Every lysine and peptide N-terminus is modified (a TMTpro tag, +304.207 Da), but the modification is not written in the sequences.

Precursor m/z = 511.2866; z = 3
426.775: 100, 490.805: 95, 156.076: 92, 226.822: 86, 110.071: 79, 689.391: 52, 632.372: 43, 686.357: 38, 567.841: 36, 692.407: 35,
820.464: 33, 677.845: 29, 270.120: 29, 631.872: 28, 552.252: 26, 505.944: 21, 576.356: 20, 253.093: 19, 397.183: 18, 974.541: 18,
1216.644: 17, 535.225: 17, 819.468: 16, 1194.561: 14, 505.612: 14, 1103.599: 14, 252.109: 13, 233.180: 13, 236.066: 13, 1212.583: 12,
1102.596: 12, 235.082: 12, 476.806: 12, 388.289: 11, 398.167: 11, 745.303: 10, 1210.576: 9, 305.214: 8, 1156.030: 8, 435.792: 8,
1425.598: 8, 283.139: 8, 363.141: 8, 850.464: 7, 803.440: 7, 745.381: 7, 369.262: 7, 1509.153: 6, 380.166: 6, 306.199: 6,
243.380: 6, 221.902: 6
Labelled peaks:
- y1, 156.076
- y2, 270.120
- y5, 552.252
- b1++, 369.262
- b2++, 426.775
- b3++, 490.805
- b5++, 567.841
- b6++, 631.872
- y2-H2O, 252.109
- y2-NH3, 253.093
- y3-H2O, 380.166
- y5-NH3, 535.225
- p-NH3+++, 505.612
- int(QPG), 283.139
- int(PGQN), 397.183
- int(DQPG), 398.167
- Imm-H, 110.071
- tag ion, 305.214
- p-NH3+++ iso1, 505.944
- b6++ iso1, 632.372
Top hit: KDQPGQNH
Conf.: 99%
Modified residues: only the fixed ones
Molecular formula: C53[13C]14H108N16[15N]4O20
Calculated monoisotopic mass: 1530.8400 Da

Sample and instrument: The digestion used trypsin. Measured on Orbitrap Fusion Lumos.